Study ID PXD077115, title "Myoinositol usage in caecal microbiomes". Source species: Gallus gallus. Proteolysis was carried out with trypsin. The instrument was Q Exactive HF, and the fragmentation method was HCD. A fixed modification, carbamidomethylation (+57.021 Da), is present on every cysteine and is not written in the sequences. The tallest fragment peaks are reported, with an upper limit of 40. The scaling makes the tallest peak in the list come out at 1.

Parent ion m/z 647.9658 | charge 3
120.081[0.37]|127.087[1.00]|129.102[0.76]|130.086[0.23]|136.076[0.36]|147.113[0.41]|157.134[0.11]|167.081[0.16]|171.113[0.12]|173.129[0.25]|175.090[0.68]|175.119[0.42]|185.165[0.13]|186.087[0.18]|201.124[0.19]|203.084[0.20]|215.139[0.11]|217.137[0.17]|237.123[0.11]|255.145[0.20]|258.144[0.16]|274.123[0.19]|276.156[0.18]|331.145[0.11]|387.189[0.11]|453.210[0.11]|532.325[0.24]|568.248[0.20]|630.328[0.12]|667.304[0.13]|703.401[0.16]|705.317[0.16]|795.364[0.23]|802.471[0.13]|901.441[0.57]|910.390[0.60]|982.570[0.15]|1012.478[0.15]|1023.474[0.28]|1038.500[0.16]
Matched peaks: 129.102 y1-H2O | 130.086 y1-NH3 | 136.076 imm(Y) | 147.113 y1 | 175.090 a2 | 203.084 b2 | 258.144 y2-H2O | 276.156 y2 | 331.145 b3 | 387.189 y3-H2O | 705.317 y5 | 901.441 y7 | 1038.500 y8
Best match: AMQMEEALHPVHYEEK
Match probability: 0.90
Other possibilities: n/a
PTMs: none | Chemical formula: C84H128N22O27S2 | Calculated monoisotopic mass: 1940.8761 Da | Bonds covered: 7 of 15